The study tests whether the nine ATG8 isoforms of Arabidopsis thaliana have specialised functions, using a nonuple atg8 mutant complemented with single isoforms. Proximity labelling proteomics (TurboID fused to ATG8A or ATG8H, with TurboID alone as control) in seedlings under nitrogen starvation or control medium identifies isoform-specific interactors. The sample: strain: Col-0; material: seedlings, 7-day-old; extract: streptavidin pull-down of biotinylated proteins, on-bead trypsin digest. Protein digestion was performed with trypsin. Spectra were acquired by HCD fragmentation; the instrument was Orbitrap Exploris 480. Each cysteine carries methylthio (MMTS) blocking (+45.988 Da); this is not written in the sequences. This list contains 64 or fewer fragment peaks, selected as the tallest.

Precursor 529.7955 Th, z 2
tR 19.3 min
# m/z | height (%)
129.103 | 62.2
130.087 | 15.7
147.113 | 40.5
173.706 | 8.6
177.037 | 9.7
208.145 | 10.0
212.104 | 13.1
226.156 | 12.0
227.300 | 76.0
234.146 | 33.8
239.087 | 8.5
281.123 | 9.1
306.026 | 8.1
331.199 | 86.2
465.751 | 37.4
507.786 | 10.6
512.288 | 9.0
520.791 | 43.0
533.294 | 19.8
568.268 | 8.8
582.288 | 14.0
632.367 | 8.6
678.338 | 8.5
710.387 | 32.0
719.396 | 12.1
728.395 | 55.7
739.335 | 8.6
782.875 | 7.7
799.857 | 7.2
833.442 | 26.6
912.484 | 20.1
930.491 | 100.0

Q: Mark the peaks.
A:
129.103: y1-H2O
130.087: y1-NH3
147.113: y1
208.145: b2-H2O
212.104: int(PN)
226.156: b2
234.146: y2
331.199: y3
465.751: y9^2
520.791: prec-H2O^2
533.294: y5
632.367: y6
710.387: b7-H2O
719.396: y7
728.395: b7
833.442: y8
912.484: b9
930.491: y9

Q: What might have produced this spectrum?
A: KPNSVTTPSK 99%

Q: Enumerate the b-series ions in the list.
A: b2, b7 and b9.

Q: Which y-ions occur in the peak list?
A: y1, y2, y3, y5, y6, y7, y8 and y9.